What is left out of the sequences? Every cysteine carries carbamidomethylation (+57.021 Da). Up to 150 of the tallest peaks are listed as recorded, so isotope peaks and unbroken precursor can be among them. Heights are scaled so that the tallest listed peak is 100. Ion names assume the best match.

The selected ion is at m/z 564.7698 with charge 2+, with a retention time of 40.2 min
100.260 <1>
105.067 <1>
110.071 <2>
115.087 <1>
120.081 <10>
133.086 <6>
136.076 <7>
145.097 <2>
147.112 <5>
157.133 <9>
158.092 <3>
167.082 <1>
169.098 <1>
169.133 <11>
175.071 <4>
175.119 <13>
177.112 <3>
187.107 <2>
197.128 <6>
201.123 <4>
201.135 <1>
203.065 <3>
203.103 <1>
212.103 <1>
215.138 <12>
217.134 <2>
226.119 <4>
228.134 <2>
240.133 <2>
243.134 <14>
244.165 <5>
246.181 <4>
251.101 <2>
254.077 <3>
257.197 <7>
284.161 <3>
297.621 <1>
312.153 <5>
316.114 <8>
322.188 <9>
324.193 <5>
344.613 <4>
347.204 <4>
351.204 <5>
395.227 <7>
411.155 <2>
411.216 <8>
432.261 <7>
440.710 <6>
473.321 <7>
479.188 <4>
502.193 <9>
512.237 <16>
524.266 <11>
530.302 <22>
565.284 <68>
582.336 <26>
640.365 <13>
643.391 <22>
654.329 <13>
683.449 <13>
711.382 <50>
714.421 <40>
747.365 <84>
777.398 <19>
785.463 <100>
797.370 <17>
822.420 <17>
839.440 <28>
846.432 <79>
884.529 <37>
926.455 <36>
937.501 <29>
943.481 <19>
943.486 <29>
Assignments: y1 +R (175.119), y2 +F (322.188), y4 +LF (582.336), y5 +E (711.382), y6 +Q (839.440), y7 +S (926.455), b2 +DS (203.065), y1-NH3 (158.092), y6-NH3 (822.420), y6-H2O++ (411.216), a2 (175.071), immonium F (120.081)
Candidate peptides:
1. DSSQELFFR, 99%
Modified residues: none | Chemical formula: C50H73N13O17 | Mass error: +0.3 ppm | Matched intensity: 20% | Cleavages seen: 6 of 8 | Source protein: SPX domain-containing protein (CHLRE_09g402775v5, A0A2K3DF66) | Protein positions: 60-68 | Protein's organism: Chlamydomonas reinhardtii | Precursor neutral mass: 1127.525 Da | Stretches of unproven order: D1-S2, L6-F7
Likely also present: ALPVDEAWVK, 2+, precursor 564.31. Ions: y1 (147.112), y2 (246.181), y3 (432.261), y6 (747.365), y7 (846.432), y8 (943.486)

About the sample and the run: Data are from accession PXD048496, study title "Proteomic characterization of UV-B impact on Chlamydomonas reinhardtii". The specimen is from Chlamydomonas reinhardtii. Experimental condition: material: cells, membrane-enriched pellet; treatment: control (UV-B blocked); time: 16 h; medium: High Salt Medium. Enzyme: trypsin. The peptides were measured on Q Exactive HF.